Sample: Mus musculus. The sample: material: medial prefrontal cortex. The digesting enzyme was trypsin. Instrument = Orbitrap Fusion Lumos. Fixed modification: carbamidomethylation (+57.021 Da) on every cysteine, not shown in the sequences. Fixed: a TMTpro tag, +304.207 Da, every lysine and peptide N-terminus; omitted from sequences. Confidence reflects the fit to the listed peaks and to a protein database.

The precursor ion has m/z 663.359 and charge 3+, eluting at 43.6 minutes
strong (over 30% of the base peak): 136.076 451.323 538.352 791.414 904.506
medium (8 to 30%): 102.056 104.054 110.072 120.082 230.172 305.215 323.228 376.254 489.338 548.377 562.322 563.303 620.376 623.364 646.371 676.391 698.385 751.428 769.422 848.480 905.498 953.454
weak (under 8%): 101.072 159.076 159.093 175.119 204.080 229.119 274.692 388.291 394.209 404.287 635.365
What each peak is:
791.414: b4
451.323: y1
538.352: y2
904.506: b5
563.303: b2
698.385: y3
305.215: cleaved tag
102.056: E immonium
676.391: b3
769.422: y4
229.119: int. ID
Sequence: EEIDILSDACSK (0.99)
Chemical formula: C72[13C]14H144N16[15N]4O30S; Monoisotopic mass: 1987.0429 Da; Intensity explained: 50%; Backbone bonds with an ion: 8 of 11